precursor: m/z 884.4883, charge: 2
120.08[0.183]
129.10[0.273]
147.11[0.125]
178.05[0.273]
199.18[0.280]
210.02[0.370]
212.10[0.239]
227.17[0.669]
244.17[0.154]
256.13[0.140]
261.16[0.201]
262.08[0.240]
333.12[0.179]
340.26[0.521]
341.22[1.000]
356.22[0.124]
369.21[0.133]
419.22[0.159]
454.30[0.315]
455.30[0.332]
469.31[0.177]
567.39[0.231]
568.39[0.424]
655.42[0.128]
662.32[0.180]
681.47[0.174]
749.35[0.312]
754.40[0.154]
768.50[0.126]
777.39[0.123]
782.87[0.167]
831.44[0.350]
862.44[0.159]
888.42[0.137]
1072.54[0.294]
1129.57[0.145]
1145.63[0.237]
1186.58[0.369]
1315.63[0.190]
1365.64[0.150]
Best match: LLLLEGGPGSPSC(cam)LLGGK (confidence 0.99)
Formula: C78H134N20O24S; Mass error: +1.1 ppm; Cleavages seen: 9 of 17; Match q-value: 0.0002; Protein: HECT domain E3 ubiquitin protein ligase 4 (Hectd4, E9Q2E4); Protein positions: 266-283; Neutral mass: 1766.962 Da; Residues whose order the peaks leave open: P8-S10, P11-L15
Ions assigned: {"147.11": "y1", "261.16": "y3", "831.44": "y8", "1072.54": "y11", "1129.57": "y12", "1186.58": "y13", "1315.63": "y14", "227.17": "b2", "340.26": "b3", "129.10": "y1-H2O", "199.18": "a2", "212.10": "int. GGP", "341.22": "int. LLGG"}

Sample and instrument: The material is from Mus musculus. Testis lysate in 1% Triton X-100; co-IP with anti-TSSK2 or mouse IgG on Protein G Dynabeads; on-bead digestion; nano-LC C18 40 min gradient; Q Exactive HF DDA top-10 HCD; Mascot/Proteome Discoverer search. Conditions of this sample: strain: C57BL/6; material: testis lysate; treatment: anti-TSSK2 immunoprecipitation; extract: co-immunoprecipitation on Protein G beads. The peptides result from digestion with trypsin. The spectra come from Q Exactive HF, and fragmentation was by HCD.